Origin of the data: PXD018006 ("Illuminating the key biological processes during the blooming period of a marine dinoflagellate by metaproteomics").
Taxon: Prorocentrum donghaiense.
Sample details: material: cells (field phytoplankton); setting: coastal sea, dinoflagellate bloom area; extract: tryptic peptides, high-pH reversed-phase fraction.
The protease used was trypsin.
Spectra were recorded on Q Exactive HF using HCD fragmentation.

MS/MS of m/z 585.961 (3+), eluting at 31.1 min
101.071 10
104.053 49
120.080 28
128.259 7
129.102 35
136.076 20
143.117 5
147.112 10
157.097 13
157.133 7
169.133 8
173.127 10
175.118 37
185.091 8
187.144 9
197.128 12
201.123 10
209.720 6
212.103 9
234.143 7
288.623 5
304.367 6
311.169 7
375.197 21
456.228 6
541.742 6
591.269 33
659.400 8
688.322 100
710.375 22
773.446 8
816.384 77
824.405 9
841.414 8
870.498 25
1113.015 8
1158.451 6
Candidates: {"VTANPVAGMVGAPSEAER": "90%"}
Formula: C73H122N22O26S; Calculated mass: 1754.8621 Da; Share of listed intensity explained: 71%
Peak assignments: 688.322 y6 | 816.384 y8 | 104.053 imm. M | 175.118 y1 | 129.102 internal-VG-CO | 591.269 y5 | 710.375 b8 | 375.197 y3 | 157.097 internal-VG | 197.128 internal-PV | 201.123 b2 | 173.127 a2 | 212.103 internal-NP | 169.133 internal-PV-CO | 841.414 b9 | 185.091 internal-PS | 311.169 internal-NPV | 456.228 internal-PVAGM